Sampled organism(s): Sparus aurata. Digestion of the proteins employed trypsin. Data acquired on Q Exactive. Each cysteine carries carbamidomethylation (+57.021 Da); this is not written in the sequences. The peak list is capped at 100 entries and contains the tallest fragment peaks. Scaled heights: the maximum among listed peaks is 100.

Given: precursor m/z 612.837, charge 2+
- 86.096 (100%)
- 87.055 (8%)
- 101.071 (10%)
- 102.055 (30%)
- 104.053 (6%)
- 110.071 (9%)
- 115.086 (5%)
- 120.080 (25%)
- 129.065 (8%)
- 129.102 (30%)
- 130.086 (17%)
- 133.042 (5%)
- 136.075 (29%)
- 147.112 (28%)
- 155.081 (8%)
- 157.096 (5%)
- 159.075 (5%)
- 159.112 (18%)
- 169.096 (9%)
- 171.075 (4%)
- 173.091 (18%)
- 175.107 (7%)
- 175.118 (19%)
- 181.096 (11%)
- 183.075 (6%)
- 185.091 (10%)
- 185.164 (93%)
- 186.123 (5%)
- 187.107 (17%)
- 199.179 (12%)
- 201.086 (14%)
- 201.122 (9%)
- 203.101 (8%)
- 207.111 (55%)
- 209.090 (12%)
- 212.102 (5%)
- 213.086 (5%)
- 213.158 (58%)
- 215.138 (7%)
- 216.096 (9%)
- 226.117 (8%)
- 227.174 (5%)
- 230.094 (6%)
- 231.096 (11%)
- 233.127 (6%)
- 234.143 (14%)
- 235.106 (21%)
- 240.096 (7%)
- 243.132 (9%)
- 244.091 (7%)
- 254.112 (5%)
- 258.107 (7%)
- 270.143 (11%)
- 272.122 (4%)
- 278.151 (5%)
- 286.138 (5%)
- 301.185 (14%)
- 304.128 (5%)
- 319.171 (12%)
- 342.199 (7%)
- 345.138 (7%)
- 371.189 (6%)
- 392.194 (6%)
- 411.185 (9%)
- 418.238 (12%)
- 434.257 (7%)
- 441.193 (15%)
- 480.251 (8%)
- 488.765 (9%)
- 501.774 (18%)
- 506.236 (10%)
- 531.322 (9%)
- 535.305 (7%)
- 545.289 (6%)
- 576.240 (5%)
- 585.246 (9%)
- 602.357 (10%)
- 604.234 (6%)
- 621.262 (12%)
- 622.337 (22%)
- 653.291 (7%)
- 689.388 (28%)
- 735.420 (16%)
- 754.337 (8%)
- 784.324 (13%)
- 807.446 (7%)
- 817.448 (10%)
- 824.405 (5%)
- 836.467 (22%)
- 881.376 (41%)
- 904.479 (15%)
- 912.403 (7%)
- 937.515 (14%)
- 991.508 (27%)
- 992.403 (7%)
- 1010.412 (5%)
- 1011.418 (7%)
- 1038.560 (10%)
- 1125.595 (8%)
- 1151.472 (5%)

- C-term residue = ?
  Lysine (K)

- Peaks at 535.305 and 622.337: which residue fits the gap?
  The residue matching the gap of 87.032 is serine (S), residue mass 87.032.

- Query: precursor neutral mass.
  1223.659 Da; that is (m/z − 1.00728) times 2.

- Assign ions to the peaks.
  86.096 (immonium L/I), 129.102 (y1-H2O), 147.112 (y1), 622.337 (y6), 836.467 (y8), 159.112 (a2), 130.086 (y1-NH3), 187.107 (b2), 735.420 (y7), 234.143 (y2), 937.515 (y9), 270.143 (b3-H2O), 1038.560 (y10), 169.096 (b2-H2O), 1125.595 (y11), 535.305 (y5), 434.257 (y4), 371.189 (b4-H2O)

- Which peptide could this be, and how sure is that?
  VSTTTLSTSLSK, probability 0.99

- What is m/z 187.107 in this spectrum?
  m/z 187.107 represents b2, namely the first 2 residues (VS), charge 1+.

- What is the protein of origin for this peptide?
  Cingulin like 1 (CGNL1, A0A671YK15), residues 522 to 533.